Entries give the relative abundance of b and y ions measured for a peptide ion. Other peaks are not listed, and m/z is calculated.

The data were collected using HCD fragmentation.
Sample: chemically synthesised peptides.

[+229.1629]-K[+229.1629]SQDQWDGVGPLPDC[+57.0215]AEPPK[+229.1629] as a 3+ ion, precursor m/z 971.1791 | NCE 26
285.694 [10] y3^2+
376.276 [12] y1
459.276 [25] b4^2+
473.328 [7] y2
570.381 [100] y3
571.789 [39] y8^2+
616.345 [6] b6^2+
673.859 [64] b7^2+
676.858 [14] y10^2+
699.424 [10] y4
702.370 [12] b8^2+
705.368 [42] y11^2+
751.904 [51] b9^2+
754.903 [5] y12^2+
770.461 [7] y5
780.415 [39] b10^2+
783.413 [4] y13^2+
828.941 [10] b11^2+
885.483 [99] b12^2+
917.546 [5] b4
930.492 [12] y6
991.523 [11] b14^2+
1071.538 [3] b15^2+
1107.057 [8] b16^2+
1142.571 [48] y8
1171.578 [28] b17^2+
1231.684 [4] b6
1346.710 [5] b7
1409.730 [7] y11
1502.800 [9] b9
1559.822 [4] b10
1565.819 [6] y13

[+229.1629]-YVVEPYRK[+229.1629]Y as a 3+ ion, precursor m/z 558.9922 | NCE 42
393.234 [67] b1
478.282 [43] y5^2+
492.302 [100] b2
539.339 [35] y2
568.819 [4] b7^2+
591.370 [68] b3
641.871 [12] y8^2+
720.413 [66] b4
817.466 [3] b5
858.503 [4] y4
955.556 [20] y5
980.529 [6] b6
1084.599 [8] y6
1136.630 [3] b7
1183.667 [15] y7
1282.736 [7] y8

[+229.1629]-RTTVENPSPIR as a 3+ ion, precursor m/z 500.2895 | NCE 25
175.119 [93] y1
193.639 [3] b1^2+
244.163 [8] b2^2+
285.174 [31] y5^2+
294.687 [8] b3^2+
342.195 [6] y6^2+
344.221 [8] b4^2+
385.256 [21] y3
408.742 [84] b5^2+
465.764 [95] b6^2+
472.288 [15] y4
514.290 [11] b7^2+
557.299 [4] y10^2+
557.806 [69] b8^2+
569.341 [78] y5
606.333 [12] b9^2+
662.875 [100] b10^2+
683.383 [37] y6
812.426 [12] y7
816.478 [5] b5
911.495 [5] y8
930.521 [11] b6
1012.542 [5] y9
1114.605 [4] b8

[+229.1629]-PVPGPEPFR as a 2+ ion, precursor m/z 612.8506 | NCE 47
175.119 [100] y1
322.187 [6] y2
327.223 [13] b1
419.240 [79] y3
426.291 [82] b2
580.366 [47] b4
645.336 [6] y5
702.357 [8] y6
799.410 [38] y7
806.461 [10] b6